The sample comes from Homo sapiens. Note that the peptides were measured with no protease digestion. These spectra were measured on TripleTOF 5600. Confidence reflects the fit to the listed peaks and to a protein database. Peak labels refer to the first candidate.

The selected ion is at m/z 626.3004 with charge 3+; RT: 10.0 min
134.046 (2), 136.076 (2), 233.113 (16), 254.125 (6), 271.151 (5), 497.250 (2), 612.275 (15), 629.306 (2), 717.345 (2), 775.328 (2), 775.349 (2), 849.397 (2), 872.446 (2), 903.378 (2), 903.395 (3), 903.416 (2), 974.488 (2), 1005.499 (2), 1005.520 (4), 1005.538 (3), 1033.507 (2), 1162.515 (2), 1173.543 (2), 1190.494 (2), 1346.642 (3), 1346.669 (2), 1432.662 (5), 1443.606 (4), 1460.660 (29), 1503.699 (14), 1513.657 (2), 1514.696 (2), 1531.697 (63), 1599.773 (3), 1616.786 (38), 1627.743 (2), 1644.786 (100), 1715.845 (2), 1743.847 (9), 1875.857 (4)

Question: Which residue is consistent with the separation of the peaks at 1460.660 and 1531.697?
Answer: The observed gap, 71.037, agrees with the residue mass of alanine (A), 71.037.

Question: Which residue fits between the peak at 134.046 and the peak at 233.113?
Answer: The gap equals 99.067 and corresponds to valine (V), which has a residue mass of 99.068.

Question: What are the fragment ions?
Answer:
ion	m/z
y1	134.046
imm Y	136.076
y2	233.113
b2-NH3	254.125
b2	271.151
b4	497.250
b5	612.275
b6	775.328
b7	903.395
y10	974.488
b10	1173.543
a13	1432.662
b13-NH3	1443.606
b13	1460.660
a14	1503.699
b14-H2O	1513.657
b14	1531.697
a15	1616.786
b15-NH3	1627.743
b15	1644.786
a16	1715.845
b16	1743.847

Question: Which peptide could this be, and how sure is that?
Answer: NRPEDYQGGRTGEAIVD
How sure: 0.99

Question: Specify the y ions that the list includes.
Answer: y1, y2 and y10.